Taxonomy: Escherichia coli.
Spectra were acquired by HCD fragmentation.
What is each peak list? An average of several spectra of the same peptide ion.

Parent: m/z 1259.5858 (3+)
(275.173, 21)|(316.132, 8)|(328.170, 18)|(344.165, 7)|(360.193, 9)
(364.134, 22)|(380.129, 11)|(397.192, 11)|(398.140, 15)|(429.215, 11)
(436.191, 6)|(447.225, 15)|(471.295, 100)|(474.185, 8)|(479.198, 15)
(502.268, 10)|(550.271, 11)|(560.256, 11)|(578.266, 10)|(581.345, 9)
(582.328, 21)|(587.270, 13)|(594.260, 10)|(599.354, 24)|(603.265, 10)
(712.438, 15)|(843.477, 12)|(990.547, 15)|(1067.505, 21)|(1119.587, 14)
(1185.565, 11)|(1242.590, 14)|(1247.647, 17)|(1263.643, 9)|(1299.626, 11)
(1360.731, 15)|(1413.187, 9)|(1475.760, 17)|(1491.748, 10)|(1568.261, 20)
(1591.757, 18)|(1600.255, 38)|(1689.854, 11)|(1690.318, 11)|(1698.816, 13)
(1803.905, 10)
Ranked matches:
  YSMPVPM[+15.9949]MNIINGGEHADNN[+0.9840]VDIQEFMIQPVGAK, tentative
  YSMPVPMM[+15.9949]NIINGGEHADN[+0.9840]NVDIQEFMIQPVGAK, speculative
  YSMPVPM[+15.9949]MNIINGGEHADN[+0.9840]NVDIQEFMIQPVGAK, speculative
The doubt is over which residue is modified.
Source protein: Enolase (eno, P0A6P9)
Position in protein: 144-177
Protein's organism: Escherichia coli
Fragment matches, assuming the first:
| m/z | ion |
|---|---|
| 471.30 | y5 |
| 1600.26 | y29^2 |
| 599.35 | y6 |
| 364.13 | b3-H2O |
| 275.17 | y3 |
| 582.33 | y6-NH3 |
| 1568.26 | y29-CH4SO^2 |
| 328.17 | internal MPV |
| 1475.76 | y13 |
| 1247.65 | y11 |
| 479.20 | b4 |
| 1360.73 | y12 |
| 990.55 | y9 |
| 712.44 | y7 |
| 1242.59 | y23^2 |
| 1119.59 | y10 |
| 843.48 | y8 |
| 550.27 | a5 |
| 560.26 | b5-H2O |
| 1689.85 | y15 |
| 1185.57 | y22^2 |
| 578.27 | b5 |
| 603.27 | internal PM[+15.9949]MNI |
| 1803.91 | y16 |
| 316.13 | internal SMP |
| 344.17 | internal VPM[+15.9949] |